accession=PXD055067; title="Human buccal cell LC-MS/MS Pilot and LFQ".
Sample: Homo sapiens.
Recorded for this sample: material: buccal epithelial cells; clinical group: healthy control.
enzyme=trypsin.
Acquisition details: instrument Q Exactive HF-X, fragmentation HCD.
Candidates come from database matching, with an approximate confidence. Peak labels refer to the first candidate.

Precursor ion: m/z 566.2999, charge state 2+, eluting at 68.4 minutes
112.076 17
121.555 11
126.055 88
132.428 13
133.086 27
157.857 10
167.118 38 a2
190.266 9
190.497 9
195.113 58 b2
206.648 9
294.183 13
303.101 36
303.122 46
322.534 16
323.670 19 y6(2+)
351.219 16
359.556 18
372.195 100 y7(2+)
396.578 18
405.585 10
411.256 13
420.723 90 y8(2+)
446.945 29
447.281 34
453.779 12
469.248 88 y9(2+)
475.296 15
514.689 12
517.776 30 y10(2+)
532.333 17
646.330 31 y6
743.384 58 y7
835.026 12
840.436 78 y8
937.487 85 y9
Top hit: PPPPPPYGPGR
Certainty: 99%
Other contenders: nothing close
Mods: none
Chemical formula: C54H78N14O13
Calculated mass: 1130.5873 Da
Error: -1.8 ppm
Matched intensity: 57%
Taxon: Homo sapiens
Observed mass: 1130.585 Da